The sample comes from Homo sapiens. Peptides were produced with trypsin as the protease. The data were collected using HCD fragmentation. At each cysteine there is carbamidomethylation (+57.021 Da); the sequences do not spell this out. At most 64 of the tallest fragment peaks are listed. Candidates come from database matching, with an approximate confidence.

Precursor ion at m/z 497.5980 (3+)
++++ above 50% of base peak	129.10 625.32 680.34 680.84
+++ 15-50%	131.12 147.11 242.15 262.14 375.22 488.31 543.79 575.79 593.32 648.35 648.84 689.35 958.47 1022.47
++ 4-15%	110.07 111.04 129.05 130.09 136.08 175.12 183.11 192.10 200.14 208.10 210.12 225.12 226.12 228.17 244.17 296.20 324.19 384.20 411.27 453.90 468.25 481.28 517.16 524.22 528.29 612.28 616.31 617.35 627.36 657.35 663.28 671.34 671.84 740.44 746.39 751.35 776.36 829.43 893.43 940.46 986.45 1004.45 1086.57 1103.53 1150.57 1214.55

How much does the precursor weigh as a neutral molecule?
Subtract 1.00728 from the m/z and multiply the result by 3: 1489.772 Da.

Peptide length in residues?
The peptide has 12 residues.

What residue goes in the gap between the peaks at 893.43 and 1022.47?
Between the peaks lies a gap of 129.04, matching glutamate (E), for which the residue mass is 129.04.

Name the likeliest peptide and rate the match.
#1 IQVKEM(ox)EELLDK (secure)

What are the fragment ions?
{"y1": 147.11, "y2": 262.14, "y3": 375.22, "y4": 488.31, "y5": 617.35, "y6": 746.39, "y7": 893.43, "y8": 1022.47, "y9": 1150.57, "y9 2+": 575.79, "y10 2+": 625.32, "y11 2+": 689.35, "b2": 242.15, "y1-H2O": 129.10, "y1-NH3": 130.09, "y7-CH4SO": 829.43, "y8-CH4SO": 958.47, "y9-CH4SO": 1086.57, "y9-CH4SO 2+": 543.79, "y10-CH4SO 2+": 593.32, "y10-H2O 2+": 616.31, "y11-CH4SO 2+": 657.35, "y11-H2O 2+": 680.34, "y11-NH3 2+": 680.84, "b2-NH3": 225.12, "b3-NH3": 324.19, "b8-NH3": 986.45, "internal VK": 228.17}

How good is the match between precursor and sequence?
The mass error is +1.6 ppm, as the calculated m/z is 497.5972.

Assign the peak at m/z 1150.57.
m/z: 1150.57 | Ion: y9 | Description: the last 9 residues (KEMEELLDK), charge 1+